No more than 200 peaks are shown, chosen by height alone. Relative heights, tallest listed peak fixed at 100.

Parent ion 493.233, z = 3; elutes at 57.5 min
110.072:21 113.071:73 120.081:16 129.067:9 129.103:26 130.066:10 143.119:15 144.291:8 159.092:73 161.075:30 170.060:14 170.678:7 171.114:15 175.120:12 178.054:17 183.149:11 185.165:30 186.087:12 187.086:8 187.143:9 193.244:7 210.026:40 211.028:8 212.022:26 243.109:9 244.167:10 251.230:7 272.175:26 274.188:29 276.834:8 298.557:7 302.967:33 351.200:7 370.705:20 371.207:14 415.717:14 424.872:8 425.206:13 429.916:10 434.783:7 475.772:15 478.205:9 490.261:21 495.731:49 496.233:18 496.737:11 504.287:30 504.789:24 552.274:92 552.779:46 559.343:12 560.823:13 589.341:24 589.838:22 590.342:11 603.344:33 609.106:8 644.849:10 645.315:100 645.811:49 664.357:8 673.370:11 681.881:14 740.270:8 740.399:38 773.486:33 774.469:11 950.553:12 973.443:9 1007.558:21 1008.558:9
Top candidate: GMWIC(cam)Q(deam)IC(cam)RPR, probability 99%
Formula: C62H100N20O16S3 | Monoisotopic mass: 1476.6788 Da | Matched intensity: 36% | Bond coverage: 7 of 10
Peak assignments:
imm W	159.092
a2	161.075
y1	175.120
y2	272.175
y5++	351.200
y6++	415.717
y7++	495.731
y7++ isotope	496.233
y7++ 2nd isotope	496.737
y8++	552.274
y8++ isotope	552.779
y9++	645.315
y9++ isotope	645.811
y7-NH3	973.443

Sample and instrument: The material is from Homo sapiens. Affinity purification–mass spectrometry to identify interaction partners of the histone acetyltransferase KAT6A. FLAG-HA-tagged wild-type KAT6A, a winged helix WH1 KQ-AA DNA-binding mutant and a FLAG-HA-GFP control were stably expressed in HEK293 cells and immunoprecipitated, in biological triplicates. Experimental condition: strain: HEK293; material: cells; extract: FLAG immunoprecipitation. Enzyme: trypsin. MS/MS on Q Exactive HF, fragmentation by HCD.